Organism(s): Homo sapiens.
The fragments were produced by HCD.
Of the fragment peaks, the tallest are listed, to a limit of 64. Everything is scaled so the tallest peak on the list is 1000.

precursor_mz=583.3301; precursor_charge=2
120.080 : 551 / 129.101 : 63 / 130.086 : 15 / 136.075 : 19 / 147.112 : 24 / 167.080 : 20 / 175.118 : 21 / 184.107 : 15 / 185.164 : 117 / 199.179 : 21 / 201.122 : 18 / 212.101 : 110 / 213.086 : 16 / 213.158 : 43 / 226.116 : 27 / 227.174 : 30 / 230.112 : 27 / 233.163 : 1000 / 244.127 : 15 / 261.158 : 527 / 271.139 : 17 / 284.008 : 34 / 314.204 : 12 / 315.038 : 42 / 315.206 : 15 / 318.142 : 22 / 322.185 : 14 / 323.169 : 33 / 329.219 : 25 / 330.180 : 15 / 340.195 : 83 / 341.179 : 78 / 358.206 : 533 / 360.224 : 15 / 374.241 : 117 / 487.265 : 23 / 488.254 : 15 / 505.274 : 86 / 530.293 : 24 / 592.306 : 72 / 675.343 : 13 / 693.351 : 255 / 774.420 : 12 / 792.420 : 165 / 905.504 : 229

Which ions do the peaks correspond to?
y1 147.112 | y3 358.206 | y4 505.274 | y5 592.306 | y6 693.351 | y7 792.420 | b2 261.158 | b3 374.241 | b8 905.504 | y1-H2O 129.101 | y1-NH3 130.086 | y2-NH3 244.127 | y3-H2O 340.195 | y3-NH3 341.179 | y4-H2O 487.265 | y6-H2O 675.343 | a2 233.163 | internal PN-CO 184.107 | internal LV-CO 185.164 | internal IL-CO 199.179 | internal VT 201.122 | internal PN 212.101 | internal LV 213.158 | internal IL 227.174 | internal LVT 314.204 | imm. F 120.080

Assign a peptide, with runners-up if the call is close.
- FILVTSFPNK (confidence 99%)

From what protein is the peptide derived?
UBX domain-containing protein 2B (UBXN2B, Q14CS0), residues 298 to 307.